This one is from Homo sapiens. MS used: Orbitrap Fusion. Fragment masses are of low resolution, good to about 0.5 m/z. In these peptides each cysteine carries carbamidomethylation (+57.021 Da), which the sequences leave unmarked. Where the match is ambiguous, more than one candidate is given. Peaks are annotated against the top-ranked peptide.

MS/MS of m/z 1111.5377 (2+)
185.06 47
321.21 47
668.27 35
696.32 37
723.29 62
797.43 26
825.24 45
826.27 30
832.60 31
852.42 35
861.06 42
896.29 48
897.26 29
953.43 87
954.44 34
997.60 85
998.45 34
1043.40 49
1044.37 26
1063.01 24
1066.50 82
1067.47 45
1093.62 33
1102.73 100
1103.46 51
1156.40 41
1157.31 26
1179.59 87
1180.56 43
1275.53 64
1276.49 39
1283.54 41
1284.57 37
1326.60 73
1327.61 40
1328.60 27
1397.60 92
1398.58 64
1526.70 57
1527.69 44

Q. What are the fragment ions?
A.
y1 185.06
y2 321.21
b7 696.32
y6 723.29
a8 797.43
b8 825.24
b8 isotope 826.27
y14++ 832.60
y7 852.42
y15++ 861.06
b9 896.29
b9 isotope 897.26
y8 953.43
y8 isotope 954.44
y18++ 997.60
b10 1043.40
b10 isotope 1044.37
y9 1066.50
y9 isotope 1067.47
prec-H2O++ 1102.73
prec-NH3++ 1103.46
b11 1156.40
b11 isotope 1157.31
y10 1179.59
y10 isotope 1180.56
y11 1326.60
y11 isotope 1327.61
y12 1397.60
y12 isotope 1398.58
y13 1526.70
y13 isotope 1527.69

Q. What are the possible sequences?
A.
1. VEGTDGHEAFLLTEGSEEK(+8)R(+10), 99%

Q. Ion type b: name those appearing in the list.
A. b7, b8, b9, b10 and b11.

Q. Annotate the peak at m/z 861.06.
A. The signal at m/z 861.06 is annotated y15++: the last 15 residues (GHEAFLLTEGSEEKR), charge 2+.

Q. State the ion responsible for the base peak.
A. m/z 1102.73 = prec-H2O++; the whole peptide after loss of water.

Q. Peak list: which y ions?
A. y1, y2, y6, y7, y8, y9, y10, y11, y12, y13, y14, y15 and y18.